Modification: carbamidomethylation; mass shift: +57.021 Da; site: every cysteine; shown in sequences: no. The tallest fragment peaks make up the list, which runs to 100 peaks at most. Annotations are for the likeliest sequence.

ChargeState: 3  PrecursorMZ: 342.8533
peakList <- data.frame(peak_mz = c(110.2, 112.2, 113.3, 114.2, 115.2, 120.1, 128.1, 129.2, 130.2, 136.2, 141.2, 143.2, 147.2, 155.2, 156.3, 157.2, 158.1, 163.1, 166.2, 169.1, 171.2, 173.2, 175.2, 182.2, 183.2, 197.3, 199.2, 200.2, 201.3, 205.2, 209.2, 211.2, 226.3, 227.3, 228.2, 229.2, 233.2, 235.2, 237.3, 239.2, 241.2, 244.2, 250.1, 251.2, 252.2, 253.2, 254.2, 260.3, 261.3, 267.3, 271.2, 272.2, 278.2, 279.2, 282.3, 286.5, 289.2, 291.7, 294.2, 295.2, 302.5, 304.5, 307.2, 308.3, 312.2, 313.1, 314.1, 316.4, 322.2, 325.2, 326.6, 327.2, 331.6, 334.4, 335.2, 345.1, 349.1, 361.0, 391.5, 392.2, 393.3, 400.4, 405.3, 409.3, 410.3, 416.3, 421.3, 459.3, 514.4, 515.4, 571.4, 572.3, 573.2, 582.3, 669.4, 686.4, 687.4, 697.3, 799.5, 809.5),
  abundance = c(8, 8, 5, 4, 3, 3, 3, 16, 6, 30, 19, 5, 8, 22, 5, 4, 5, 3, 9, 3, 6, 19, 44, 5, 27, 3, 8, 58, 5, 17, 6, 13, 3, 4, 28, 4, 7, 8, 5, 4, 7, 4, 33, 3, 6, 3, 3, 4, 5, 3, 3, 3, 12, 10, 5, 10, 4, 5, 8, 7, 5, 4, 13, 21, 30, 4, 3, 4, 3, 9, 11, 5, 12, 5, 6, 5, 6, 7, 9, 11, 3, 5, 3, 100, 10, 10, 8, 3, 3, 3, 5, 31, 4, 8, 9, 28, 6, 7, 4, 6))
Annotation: {"imm(H)": 110.2, "imm(Y)": 136.2, "y1": 175.2, "a2": 200.2, "y3²⁺": 205.2, "b2-NH3": 211.2, "b2": 228.2, "y2": 312.2, "y3-NH3": 392.2, "y3-NH3 M+1": 393.3, "y3": 409.3, "y3 M+1": 410.3, "y4": 572.3, "y4 M+1": 573.2, "y5-NH3": 669.4, "y5": 686.4, "y5 M+1": 687.4, "y6": 799.5}
Top hit: NILNYPHR (firm, 99%)
PTMs: none
Calculated mass: 1025.5407 Da
Bonds covered: 6 of 7
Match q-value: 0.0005
Order not fixed by the main ion series: N1-I2

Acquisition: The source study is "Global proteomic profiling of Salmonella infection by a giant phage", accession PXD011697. Sample organism: Salmonella phage SPN3US. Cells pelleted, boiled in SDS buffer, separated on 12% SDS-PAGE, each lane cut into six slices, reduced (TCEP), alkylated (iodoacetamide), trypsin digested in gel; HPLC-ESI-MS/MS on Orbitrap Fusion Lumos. Sample conditions: material: cells; medium: M9CA medium with glucose. The protease here was trypsin. Instrument | Orbitrap Fusion Lumos. Fragment tolerance: 0.5 m/z.